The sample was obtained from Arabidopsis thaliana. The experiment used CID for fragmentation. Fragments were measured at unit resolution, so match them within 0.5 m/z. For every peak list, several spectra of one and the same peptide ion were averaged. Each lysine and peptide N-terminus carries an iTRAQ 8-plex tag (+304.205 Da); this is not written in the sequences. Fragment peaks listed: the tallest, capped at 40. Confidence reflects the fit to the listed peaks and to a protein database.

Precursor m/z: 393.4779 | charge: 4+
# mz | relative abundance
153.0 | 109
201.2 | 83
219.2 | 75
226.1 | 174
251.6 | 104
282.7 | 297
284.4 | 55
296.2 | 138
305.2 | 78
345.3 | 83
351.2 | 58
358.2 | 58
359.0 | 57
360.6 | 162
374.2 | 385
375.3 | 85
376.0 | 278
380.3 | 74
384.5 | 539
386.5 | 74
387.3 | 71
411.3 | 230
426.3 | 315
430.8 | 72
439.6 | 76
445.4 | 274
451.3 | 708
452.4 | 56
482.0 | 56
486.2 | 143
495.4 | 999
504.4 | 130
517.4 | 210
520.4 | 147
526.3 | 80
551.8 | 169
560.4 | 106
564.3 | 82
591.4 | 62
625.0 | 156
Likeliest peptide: SQAETGEIK (prob. 99%)
PTMs: only the fixed ones
Calculated monoisotopic mass: 1569.8824 Da
Species: Arabidopsis thaliana
Residues whose order the peaks leave open: S1-Q2, G6-E7
Fragment ions: 282.7 (y_2^2+); 360.6 (b_4^2+); 376.0 (y_4^2+); 411.3 (b_5^2+); 426.3 (y_5^2+); 430.8 (b_6-H2O^2+); 451.3 (y_1); 452.4 (y_1 13C); 495.4 (b_7-H2O^2+); 504.4 (b_7^2+); 520.4 (b_2); 526.3 (y_7^2+); 551.8 (b_8-H2O^2+); 564.3 (y_2); 591.4 (b_3)